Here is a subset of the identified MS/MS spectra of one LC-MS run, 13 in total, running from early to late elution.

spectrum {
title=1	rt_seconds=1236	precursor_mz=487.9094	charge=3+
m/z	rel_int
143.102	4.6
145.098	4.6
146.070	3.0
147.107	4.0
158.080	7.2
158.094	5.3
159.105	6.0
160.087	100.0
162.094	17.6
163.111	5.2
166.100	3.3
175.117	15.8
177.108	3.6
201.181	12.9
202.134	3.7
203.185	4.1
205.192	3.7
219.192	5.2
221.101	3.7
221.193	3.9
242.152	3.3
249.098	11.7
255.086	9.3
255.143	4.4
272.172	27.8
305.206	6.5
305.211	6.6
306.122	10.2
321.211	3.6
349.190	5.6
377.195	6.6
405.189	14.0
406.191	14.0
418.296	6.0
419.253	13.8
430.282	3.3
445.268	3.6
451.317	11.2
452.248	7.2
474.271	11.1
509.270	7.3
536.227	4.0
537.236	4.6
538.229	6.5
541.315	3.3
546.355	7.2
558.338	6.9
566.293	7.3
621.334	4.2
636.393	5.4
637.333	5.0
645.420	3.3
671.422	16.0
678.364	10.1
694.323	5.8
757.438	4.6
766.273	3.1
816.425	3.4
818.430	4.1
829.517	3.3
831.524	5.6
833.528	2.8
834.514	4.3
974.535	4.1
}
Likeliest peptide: (itraq8)-M(ox)GAGM(ox)GFGLER (very likely)
PTMs: an iTRAQ 8-plex tag on the N-terminus, oxidation on M1 and oxidation on M5; Calculated monoisotopic mass: 1460.7059 Da
Annotation:
| m/z | ion |
|---|---|
| 175.12 | y1 |
| 474.27 | y4 |
| 678.36 | y6 |
| 509.27 | b2 |
| 452.25 | b1 |
| 305.21 | tag ion |
| 158.09 | y1-NH3 |
| 637.33 | b4 |
| 621.33 | y5 |

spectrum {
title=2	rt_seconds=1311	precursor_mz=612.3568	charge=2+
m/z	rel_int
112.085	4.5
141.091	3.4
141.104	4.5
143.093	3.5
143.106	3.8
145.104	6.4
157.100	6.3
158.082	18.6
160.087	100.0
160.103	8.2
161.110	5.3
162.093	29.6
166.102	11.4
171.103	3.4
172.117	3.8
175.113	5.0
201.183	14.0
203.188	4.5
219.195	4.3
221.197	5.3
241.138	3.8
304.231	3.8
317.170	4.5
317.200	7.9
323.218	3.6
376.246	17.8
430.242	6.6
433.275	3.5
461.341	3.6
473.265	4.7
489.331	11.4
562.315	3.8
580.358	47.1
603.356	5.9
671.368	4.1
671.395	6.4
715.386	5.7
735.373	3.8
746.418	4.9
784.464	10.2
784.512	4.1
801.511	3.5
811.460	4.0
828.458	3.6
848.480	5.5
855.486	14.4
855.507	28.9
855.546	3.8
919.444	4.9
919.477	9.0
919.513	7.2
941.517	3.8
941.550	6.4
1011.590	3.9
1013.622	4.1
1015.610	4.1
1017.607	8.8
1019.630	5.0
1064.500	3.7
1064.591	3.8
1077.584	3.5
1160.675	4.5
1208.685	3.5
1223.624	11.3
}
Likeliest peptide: (itraq8)-AILQATM(ox)R (very likely)
PTMs: an iTRAQ 8-plex tag on the N-terminus and oxidation on M7; Calculated monoisotopic mass: 1222.7010 Da
Annotation:
| m/z | ion |
|---|---|
| 580.36 | precursor-CH4SO 2+ |
| 376.25 | b1 |
| 489.33 | b2 |
| 784.46 | y7-CH4SO |
| 603.36 | precursor-H2O 2+ |
| 848.48 | y7 |
| 112.09 | imm R-NH3 |
| 735.37 | y6 |
| 461.34 | a2 |
| 801.51 | b5 |

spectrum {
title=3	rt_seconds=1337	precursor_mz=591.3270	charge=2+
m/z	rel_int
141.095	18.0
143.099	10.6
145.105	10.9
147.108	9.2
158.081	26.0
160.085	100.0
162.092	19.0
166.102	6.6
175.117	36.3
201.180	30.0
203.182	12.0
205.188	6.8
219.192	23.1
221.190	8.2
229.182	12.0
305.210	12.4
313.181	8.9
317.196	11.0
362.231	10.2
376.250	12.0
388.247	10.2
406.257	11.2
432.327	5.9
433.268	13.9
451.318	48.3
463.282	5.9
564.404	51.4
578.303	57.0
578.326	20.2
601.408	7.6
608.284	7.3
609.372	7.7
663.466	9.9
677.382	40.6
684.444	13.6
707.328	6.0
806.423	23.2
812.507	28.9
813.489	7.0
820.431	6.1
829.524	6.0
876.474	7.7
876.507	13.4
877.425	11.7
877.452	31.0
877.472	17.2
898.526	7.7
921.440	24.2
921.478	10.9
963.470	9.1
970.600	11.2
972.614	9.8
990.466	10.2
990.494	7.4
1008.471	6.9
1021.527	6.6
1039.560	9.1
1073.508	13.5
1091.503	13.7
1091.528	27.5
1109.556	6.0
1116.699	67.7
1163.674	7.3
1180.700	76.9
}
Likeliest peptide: (itraq8)-GIVGGGMMR (very likely)
PTMs: an iTRAQ 8-plex tag on the N-terminus; Calculated monoisotopic mass: 1180.6363 Da
Annotation:
| m/z | ion |
|---|---|
| 175.12 | y1 |
| 305.21 | tag ion |
| 362.23 | b1 |
| 876.47 | b7 |
| 707.33 | y7 |
Probably co-isolated: (itraq8)-TGDVEDSTVLK(itraq8) (3+, m/z 591.33): y1 451.32, b2 463.28, b3 578.30, y3 663.47, b6 921.44, b7 1008.47

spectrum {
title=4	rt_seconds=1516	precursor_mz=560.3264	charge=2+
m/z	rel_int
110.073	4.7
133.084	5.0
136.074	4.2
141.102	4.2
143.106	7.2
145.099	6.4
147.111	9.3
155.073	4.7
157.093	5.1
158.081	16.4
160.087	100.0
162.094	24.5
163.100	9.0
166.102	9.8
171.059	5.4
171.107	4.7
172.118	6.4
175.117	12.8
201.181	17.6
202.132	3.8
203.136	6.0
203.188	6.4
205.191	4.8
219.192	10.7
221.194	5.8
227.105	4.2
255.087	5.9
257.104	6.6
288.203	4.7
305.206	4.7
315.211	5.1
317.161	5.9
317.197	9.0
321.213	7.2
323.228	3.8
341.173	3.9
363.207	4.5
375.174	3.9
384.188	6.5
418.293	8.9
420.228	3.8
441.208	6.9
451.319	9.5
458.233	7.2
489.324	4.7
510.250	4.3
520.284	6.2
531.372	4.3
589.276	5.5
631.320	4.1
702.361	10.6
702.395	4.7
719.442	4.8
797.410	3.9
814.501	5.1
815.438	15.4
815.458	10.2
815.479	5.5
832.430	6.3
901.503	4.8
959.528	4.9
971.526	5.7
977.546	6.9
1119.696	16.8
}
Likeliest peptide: (itraq8)-ILMGPER (very likely)
PTMs: an iTRAQ 8-plex tag on the N-terminus; Calculated monoisotopic mass: 1118.6425 Da
Annotation:
| m/z | ion |
|---|---|
| 175.12 | y1 |
| 702.36 | y6 |
| 418.29 | b1 |
| 458.23 | y4 |
| 441.21 | y4-NH3 |
| 384.19 | y3-NH3 |
| 589.28 | y5 |
| 719.44 | b4 |
| 531.37 | b2 |

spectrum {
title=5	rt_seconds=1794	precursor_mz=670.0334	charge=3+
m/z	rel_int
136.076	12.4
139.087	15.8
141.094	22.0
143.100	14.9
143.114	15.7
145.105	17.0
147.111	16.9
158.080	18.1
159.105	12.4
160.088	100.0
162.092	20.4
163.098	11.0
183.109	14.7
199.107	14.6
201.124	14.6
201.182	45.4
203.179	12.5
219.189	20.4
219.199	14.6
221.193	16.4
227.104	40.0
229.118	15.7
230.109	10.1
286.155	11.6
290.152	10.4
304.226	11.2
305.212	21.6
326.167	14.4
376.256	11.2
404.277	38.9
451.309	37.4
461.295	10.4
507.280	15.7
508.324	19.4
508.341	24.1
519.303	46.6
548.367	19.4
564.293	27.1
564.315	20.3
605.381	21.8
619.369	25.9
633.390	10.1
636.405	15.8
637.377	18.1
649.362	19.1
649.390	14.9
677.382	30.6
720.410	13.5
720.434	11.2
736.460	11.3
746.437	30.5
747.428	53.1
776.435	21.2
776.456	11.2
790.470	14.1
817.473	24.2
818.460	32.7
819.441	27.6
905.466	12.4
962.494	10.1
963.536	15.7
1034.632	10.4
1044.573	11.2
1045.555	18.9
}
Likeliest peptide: (itraq8)-SDGIVEGIDVNGPK(itraq8) (very likely)
PTMs: an iTRAQ 8-plex tag on the N-terminus and an iTRAQ 8-plex tag on K14; Calculated monoisotopic mass: 2007.1098 Da
Annotation:
| m/z | ion |
|---|---|
| 677.38 | b4 |
| 564.29 | b3 |
| 605.38 | y3 |
| 305.21 | tag ion |
| 548.37 | y2 |
| 507.28 | b2 |
| 776.46 | b5 |
| 962.49 | b7 |

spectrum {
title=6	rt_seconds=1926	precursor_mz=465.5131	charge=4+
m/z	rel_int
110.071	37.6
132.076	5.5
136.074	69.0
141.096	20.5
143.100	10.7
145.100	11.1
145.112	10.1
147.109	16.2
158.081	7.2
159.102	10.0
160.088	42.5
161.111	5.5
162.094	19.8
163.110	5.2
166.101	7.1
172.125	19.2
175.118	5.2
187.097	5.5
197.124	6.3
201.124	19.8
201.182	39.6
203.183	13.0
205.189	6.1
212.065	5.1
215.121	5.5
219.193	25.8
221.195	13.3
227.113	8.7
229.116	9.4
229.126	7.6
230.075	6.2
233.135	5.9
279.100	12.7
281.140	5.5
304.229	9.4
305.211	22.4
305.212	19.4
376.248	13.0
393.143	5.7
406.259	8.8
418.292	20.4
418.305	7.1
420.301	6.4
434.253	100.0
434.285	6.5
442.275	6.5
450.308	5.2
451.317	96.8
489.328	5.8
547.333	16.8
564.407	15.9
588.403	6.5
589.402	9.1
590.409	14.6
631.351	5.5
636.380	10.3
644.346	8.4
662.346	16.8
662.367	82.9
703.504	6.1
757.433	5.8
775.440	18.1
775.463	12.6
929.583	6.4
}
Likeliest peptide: (itraq8)-ELDLYDNQIK(itraq8) (near certain)
PTMs: an iTRAQ 8-plex tag on the N-terminus and an iTRAQ 8-plex tag on K10; Calculated monoisotopic mass: 1858.0298 Da
Annotation:
| m/z | ion |
|---|---|
| 434.25 | b1 |
| 451.32 | y1 |
| 662.37 | b3 |
| 136.07 | imm Y |
| 305.21 | tag ion |
| 201.12 | int(LD-CO) |
| 775.44 | b4 |
| 547.33 | b2 |
| 564.41 | y2 |
| 229.12 | int(LD) |
| 406.26 | a1 |
| 644.35 | b3-H2O |
| 434.29 | y1-NH3 |
| 230.08 | int(DN) |
| 757.43 | b4-H2O |

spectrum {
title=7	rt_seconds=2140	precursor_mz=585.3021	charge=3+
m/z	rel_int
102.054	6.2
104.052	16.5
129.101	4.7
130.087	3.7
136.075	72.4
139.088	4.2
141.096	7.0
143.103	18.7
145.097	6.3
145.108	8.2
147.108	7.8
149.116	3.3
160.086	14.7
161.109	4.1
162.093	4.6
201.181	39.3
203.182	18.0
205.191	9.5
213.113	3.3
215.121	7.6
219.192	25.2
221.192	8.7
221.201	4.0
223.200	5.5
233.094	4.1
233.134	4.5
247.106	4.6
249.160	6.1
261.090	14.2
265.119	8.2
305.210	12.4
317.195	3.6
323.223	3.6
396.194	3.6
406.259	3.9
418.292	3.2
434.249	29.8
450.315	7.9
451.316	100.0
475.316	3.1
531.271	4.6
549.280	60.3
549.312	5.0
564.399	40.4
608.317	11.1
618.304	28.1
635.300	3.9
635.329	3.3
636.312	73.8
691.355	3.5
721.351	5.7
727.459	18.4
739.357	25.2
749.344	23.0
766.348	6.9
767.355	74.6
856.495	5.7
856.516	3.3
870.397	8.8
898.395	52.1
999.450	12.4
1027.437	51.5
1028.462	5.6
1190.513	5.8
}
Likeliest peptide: (itraq8)-EDSMMEYLK(itraq8) (near certain)
PTMs: an iTRAQ 8-plex tag on the N-terminus and an iTRAQ 8-plex tag on K9; Calculated monoisotopic mass: 1752.8888 Da
Annotation:
| m/z | ion |
|---|---|
| 451.32 | y1 |
| 767.36 | b4 |
| 636.31 | b3 |
| 136.08 | imm Y |
| 549.28 | b2 |
| 898.40 | b5 |
| 1027.44 | b6 |
| 564.40 | y2 |
| 434.25 | b1 |
| 618.30 | b3-H2O |
| 739.36 | a4 |
| 749.34 | b4-H2O |
| 727.46 | y3 |
| 104.05 | imm M |
| 261.09 | int(ME) |
| 305.21 | tag ion |
| 608.32 | a3 |
| 870.40 | a5 |
| 102.05 | imm E |
| 1190.51 | b7 |
| 531.27 | b2-H2O |
| 233.09 | int(ME-CO) |
| 406.26 | a1 |
| 856.52 | y4 |

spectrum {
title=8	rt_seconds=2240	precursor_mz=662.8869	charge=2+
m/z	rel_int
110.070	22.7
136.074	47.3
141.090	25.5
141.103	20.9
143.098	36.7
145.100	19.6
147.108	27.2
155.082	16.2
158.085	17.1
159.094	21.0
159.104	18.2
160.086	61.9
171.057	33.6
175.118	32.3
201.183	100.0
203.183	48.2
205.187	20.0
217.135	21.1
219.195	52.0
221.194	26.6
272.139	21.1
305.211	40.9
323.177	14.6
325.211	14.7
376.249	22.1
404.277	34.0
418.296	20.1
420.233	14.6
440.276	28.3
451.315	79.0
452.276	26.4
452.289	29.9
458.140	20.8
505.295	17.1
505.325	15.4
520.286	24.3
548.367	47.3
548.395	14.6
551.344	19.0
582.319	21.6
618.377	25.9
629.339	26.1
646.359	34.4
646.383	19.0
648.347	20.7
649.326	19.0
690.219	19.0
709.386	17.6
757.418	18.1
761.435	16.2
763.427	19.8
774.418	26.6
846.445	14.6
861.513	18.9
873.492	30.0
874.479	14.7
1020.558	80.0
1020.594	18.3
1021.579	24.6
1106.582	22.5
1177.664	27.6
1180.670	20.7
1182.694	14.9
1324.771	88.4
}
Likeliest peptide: (itraq8)-FVQPFLNR (very likely)
PTMs: an iTRAQ 8-plex tag on the N-terminus; Calculated monoisotopic mass: 1323.7606 Da
Annotation:
| m/z | ion |
|---|---|
| 305.21 | tag ion |
| 646.36 | y5 |
| 175.12 | y1 |
| 873.49 | y7 |
| 774.42 | y6 |
| 452.28 | b1 |
| 629.34 | y5-NH3 |
| 551.34 | b2 |

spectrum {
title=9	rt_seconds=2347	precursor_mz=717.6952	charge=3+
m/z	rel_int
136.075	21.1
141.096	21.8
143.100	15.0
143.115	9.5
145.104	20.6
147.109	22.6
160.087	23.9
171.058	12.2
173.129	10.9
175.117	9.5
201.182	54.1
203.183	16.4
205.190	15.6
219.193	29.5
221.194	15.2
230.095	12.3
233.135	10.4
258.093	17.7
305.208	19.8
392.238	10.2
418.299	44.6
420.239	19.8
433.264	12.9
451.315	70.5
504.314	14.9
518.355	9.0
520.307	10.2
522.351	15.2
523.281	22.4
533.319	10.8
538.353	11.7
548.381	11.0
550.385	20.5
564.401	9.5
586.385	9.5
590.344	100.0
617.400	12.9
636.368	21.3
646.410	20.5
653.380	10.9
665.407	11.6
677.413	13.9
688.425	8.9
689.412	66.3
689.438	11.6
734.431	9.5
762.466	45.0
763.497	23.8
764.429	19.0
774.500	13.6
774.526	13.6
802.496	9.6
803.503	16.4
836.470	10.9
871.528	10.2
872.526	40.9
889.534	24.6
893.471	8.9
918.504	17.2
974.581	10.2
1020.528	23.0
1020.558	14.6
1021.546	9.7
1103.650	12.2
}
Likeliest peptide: (itraq8)-SMIQEVDEDFDSK(itraq8) (very likely)
PTMs: an iTRAQ 8-plex tag on the N-terminus and an iTRAQ 8-plex tag on K13; Calculated monoisotopic mass: 2150.0663 Da
Annotation:
| m/z | ion |
|---|---|
| 451.32 | y1 |
| 523.28 | b2 |
| 636.37 | b3 |
| 764.43 | b4 |
| 538.35 | y2 |
| 653.38 | y3 |
| 392.24 | b1 |
| 893.47 | b5 |
Probably co-isolated: (itraq8)-LGDVISIQPC(cam)PDVK(itraq8) (3+, m/z 717.08): y2 550.39, b3 590.34, b4 689.41, y4 762.47, b5 802.50, b6 889.53

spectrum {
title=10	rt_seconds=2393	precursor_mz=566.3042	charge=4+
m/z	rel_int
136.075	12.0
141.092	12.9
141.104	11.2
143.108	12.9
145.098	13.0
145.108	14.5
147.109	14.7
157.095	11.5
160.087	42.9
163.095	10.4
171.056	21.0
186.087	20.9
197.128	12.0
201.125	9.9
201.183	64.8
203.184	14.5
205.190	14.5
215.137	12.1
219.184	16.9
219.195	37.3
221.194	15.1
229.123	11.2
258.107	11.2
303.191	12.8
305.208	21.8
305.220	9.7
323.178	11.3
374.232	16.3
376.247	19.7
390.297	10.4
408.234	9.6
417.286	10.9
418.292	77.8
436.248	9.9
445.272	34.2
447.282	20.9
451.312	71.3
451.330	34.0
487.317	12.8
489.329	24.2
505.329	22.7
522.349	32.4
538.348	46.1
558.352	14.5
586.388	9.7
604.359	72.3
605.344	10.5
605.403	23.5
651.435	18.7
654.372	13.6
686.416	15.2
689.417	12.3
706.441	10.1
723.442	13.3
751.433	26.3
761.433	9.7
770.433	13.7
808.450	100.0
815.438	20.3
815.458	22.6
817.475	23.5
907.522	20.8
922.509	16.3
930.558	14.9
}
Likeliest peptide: (itraq8)-LADFGVAGQLTDTM(ox)AK(itraq8) (very likely)
PTMs: an iTRAQ 8-plex tag on the N-terminus, oxidation on M14 and an iTRAQ 8-plex tag on K16; Calculated monoisotopic mass: 2261.2187 Da
Annotation:
| m/z | ion |
|---|---|
| 808.45 | b5 |
| 418.29 | b1 |
| 604.36 | b3 |
| 451.31 | y1 |
| 522.35 | y2 |
| 751.43 | b4 |
| 489.33 | b2 |
| 505.33 | y2-NH3 |
| 305.21 | tag ion |
| 907.52 | b6 |
| 922.51 | y6-CH4SO |
| 770.43 | y4 |
| 390.30 | a1 |

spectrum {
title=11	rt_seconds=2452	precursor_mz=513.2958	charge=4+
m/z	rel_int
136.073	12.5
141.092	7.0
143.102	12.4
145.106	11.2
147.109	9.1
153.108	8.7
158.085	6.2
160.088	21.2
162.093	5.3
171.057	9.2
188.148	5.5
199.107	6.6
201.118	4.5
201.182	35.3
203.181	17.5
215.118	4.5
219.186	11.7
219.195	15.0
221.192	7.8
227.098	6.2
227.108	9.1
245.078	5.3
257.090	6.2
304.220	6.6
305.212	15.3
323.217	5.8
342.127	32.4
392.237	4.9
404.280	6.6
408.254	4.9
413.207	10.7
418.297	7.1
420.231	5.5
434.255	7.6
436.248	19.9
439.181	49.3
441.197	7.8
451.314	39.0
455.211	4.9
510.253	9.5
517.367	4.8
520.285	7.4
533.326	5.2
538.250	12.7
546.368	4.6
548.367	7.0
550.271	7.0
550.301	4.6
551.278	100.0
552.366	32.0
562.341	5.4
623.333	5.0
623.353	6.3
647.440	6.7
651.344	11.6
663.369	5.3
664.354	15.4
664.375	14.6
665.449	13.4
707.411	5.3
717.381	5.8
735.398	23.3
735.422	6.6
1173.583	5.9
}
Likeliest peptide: (itraq8)-MDLAPPEDVLLTK(itraq8) (near certain)
PTMs: an iTRAQ 8-plex tag on the N-terminus and an iTRAQ 8-plex tag on K13; Calculated monoisotopic mass: 2049.1641 Da
Annotation:
| m/z | ion |
|---|---|
| 551.28 | b2 |
| 439.18 | int(PPED) |
| 451.31 | y1 |
| 342.13 | int(PED) |
| 552.37 | y2 |
| 735.40 | b4 |
| 436.25 | b1 |
| 664.35 | b3 |
| 305.21 | tag ion |
| 665.45 | y3 |
| 538.25 | int(PPEDV) |
| 441.20 | int(PEDV) |
| 647.44 | y3-H2O |
| 1173.58 | b8 |
| 717.38 | b4-H2O |
| 408.25 | a1 |

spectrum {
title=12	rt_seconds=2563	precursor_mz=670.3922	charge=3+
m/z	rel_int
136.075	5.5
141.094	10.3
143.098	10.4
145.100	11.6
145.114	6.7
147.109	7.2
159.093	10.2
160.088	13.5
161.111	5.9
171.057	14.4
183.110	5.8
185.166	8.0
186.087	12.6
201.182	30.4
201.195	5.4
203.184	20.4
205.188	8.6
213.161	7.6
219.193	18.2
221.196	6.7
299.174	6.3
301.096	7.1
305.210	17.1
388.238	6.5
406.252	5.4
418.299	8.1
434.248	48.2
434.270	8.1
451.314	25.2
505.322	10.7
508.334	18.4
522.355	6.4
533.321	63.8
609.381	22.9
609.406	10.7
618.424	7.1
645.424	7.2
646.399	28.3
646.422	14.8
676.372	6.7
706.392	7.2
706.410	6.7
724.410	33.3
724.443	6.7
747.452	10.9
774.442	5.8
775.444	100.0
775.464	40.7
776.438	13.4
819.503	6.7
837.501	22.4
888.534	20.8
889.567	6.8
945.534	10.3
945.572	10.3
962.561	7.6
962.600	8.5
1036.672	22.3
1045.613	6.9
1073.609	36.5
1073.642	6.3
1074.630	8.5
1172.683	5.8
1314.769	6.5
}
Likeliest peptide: (itraq8)-EVLELGQVLDTGK(itraq8) (near certain)
PTMs: an iTRAQ 8-plex tag on the N-terminus and an iTRAQ 8-plex tag on K13; Calculated monoisotopic mass: 2008.1666 Da
Annotation:
| m/z | ion |
|---|---|
| 775.44 | b4 |
| 533.32 | b2 |
| 434.25 | b1 |
| 1073.61 | b7 |
| 724.41 | y4 |
| 646.40 | b3 |
| 451.31 | y1 |
| 609.38 | y3 |
| 837.50 | y5 |
| 888.53 | b5 |
| 508.33 | y2 |
| 305.21 | tag ion |
| 186.09 | int(GQ) |
| 747.45 | a4 |
| 505.32 | a2 |
| 945.57 | b6 |
| 618.42 | a3 |
| 1045.61 | a7 |
| 819.50 | y5-H2O |
| 706.41 | y4-H2O |
| 1172.68 | b8 |
| 406.25 | a1 |

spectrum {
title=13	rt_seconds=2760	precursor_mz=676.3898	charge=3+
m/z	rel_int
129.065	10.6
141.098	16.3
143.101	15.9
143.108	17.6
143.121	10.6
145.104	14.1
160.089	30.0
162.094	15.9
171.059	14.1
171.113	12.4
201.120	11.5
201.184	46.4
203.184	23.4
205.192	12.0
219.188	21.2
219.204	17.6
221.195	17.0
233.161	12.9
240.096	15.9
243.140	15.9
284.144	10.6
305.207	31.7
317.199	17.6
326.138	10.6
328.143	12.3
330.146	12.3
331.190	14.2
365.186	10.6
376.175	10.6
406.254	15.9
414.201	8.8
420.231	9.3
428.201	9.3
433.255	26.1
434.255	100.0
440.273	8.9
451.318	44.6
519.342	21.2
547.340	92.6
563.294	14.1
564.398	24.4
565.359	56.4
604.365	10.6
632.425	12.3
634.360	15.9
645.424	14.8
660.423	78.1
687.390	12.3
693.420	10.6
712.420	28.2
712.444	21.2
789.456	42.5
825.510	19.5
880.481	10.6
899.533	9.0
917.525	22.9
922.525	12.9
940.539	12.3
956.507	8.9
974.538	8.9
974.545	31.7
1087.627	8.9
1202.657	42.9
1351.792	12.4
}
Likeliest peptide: (itraq8)-EIIEQGIDLFNK(itraq8) (near certain)
PTMs: an iTRAQ 8-plex tag on the N-terminus and an iTRAQ 8-plex tag on K12; Calculated monoisotopic mass: 2026.1560 Da
Annotation:
| m/z | ion |
|---|---|
| 434.26 | b1 |
| 547.34 | b2 |
| 660.42 | b3 |
| 565.36 | y2 |
| 451.32 | y1 |
| 1202.66 | b8 |
| 974.55 | b6 |
| 917.53 | b5 |
| 519.34 | a2 |
| 825.51 | y4 |
| 922.53 | y5-H2O |
| 171.11 | int(GI) |
| 632.43 | a3 |
| 940.54 | y5 |
| 1087.63 | b7 |
| 414.20 | int(QGID) |

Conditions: The sample derives from Mus musculus. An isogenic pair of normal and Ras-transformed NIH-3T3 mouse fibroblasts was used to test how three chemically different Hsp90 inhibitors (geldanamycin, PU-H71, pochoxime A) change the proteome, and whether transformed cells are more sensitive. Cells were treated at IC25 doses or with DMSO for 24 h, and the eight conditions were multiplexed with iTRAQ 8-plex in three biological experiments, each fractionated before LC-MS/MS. Experimental condition: material: cultured fibroblast cells; time: 24 h treatment; medium: DMEM with 10% fetal bovine serum; mixed in run: normal NIH-3T3 and Ras-transformed NIH-3T3 cells treated with vehicle (DMSO), geldanamycin, PU-H71 or pochoxime A. Proteins were proteolysed with trypsin. Instrument of acquisition: TripleTOF 5600.